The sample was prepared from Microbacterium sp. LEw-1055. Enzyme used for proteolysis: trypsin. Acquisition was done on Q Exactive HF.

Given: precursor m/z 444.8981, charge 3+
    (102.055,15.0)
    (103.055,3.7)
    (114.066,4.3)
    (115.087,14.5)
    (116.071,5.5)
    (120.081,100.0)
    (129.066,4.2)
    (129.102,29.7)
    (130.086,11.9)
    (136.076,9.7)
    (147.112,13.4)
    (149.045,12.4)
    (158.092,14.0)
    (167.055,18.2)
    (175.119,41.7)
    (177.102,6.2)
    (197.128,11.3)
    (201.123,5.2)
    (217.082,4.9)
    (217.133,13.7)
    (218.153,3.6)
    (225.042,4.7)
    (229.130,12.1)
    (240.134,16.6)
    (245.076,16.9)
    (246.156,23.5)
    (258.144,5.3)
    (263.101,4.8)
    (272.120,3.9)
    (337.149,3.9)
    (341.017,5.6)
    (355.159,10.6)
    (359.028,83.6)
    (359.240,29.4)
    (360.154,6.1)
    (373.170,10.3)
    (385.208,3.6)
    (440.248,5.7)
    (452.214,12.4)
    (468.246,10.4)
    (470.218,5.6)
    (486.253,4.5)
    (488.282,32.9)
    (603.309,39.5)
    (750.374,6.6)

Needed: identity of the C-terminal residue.
R, that is, arginine.

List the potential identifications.
1) EKDIPFDELAR | almost certain, 99%

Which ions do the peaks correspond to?
102.055,a1
120.081,imm. F
158.092,y1-NH3
175.119,y1
217.082,internal-DE-CO
229.130,y2-NH3
240.134,b2-H2O
245.076,internal-DE
246.156,y2
258.144,b2
263.101,internal-FD
355.159,b3-H2O
359.240,y3
360.154,internal-PFD
373.170,b3
468.246,b4-H2O
486.253,b4
488.282,y4
603.309,y5
750.374,y6

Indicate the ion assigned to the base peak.
The peak at m/z 120.081 is imm. F: the immonium ion of phenylalanine.